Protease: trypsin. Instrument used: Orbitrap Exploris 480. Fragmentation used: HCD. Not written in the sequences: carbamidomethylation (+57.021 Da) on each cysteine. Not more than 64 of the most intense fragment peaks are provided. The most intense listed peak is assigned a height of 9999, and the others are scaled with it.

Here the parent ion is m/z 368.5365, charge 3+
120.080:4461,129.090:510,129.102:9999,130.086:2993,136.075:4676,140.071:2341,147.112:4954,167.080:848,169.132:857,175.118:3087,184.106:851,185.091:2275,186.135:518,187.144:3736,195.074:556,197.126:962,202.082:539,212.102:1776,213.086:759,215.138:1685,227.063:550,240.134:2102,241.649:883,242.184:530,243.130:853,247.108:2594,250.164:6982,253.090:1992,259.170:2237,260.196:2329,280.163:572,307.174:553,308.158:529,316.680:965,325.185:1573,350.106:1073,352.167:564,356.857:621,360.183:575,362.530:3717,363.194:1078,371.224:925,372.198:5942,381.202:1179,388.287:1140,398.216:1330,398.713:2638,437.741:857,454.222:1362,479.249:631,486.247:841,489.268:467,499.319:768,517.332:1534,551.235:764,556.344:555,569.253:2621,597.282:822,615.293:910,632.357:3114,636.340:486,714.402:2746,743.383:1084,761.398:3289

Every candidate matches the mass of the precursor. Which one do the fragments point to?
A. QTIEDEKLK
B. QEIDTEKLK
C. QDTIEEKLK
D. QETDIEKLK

Option A: QTIEDEKLK.

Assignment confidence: confident, 99%
Explained peaks:
147.112	y1
260.196	y2
388.287	y3
517.332	y4
259.170	y4(2+)
632.357	y5
316.680	y5(2+)
761.398	y6
381.202	y6(2+)
437.741	y7(2+)
479.249	b8(2+)
129.102	y1-H2O
130.086	y1-NH3
242.184	y2-H2O
186.135	y3-NH3(2+)
499.319	y4-H2O
250.164	y4-H2O(2+)
743.383	y6-H2O
372.198	y6-H2O(2+)
212.102	b2-H2O
213.086	b2-NH3
325.185	b3-H2O
454.222	b4-H2O
569.253	b5-H2O
362.530	precursor-H2O(3+)
187.144	TI-CO internal
197.126	TI-H2O internal
215.138	TI internal
243.130	IE internal
371.224	EKL internal